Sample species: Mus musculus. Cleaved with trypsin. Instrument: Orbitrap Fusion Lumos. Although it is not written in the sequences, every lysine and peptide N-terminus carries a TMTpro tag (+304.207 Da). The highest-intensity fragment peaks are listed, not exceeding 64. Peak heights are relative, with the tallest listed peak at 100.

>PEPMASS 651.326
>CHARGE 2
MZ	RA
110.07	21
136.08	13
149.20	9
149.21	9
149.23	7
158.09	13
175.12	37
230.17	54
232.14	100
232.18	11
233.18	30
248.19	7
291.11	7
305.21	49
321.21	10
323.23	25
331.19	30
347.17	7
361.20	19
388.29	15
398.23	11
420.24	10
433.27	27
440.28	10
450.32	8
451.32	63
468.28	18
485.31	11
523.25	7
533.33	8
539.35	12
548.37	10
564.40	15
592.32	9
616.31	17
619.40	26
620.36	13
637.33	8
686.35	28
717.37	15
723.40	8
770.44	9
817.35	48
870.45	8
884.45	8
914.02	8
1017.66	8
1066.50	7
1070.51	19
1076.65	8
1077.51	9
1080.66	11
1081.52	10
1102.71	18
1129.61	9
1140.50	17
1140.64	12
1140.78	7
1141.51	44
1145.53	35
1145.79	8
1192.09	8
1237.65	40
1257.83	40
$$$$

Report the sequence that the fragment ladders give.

Precursor at m/z 651.326 and 2+, hence neutral mass 1300.637 Da.

The y ions, taken from the C-terminus, build up from water plus a proton (19.018):
y1 175.12: +156.10 = R
y2 232.14: +57.02 = G
y3 347.17: +115.03 = D
y 616.31: +269.14 = residues left unassigned
The gap from the last y ion to the whole peptide (MH+) is 685.33, which corresponds to residues left unassigned

The b series is read from the N-terminus and starts from a proton (1.007):
b1 468.28: +467.27 = Y with the terminal +304.21
b 686.35: +218.07 = perhaps A + M(+15.99), or M + S (order unknown)
b 884.45: +198.10 = perhaps P + T (order unknown)
b 1070.51: +186.06 = perhaps W, or A + D, or E + G (order unknown)
From the final b ion to the full peptide (MH+, water subtracted): 213.12 = perhaps G + R, or N + V (order unknown)

From b 884.45, y 347.17 and the neutral mass: 71.03 = A

Sequence with mass gaps: Y{218.07}{198.10}ADGR.

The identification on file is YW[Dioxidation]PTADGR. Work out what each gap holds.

218.07 Da is W[Dioxidation], whose residues add up to 218.069.
198.10 Da is PT, whose residues add up to 198.100.
Calculated mass 1300.637 Da; observed 1300.637 Da.

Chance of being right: 90%
Assigned peaks:
| m/z | ion |
|---|---|
| 136.08 | immonium Y |
| 158.09 | y1-NH3 |
| 175.12 | y1 |
| 232.14 | y2 |
| 305.21 | whole tag |
| 347.17 | y3 |
| 440.28 | a1 |
| 468.28 | b1 |
| 616.31 | y6 |
| 686.35 | b2 |
| 817.35 | y7-NH3 |
| 884.45 | b4 |
| 1070.51 | b6 |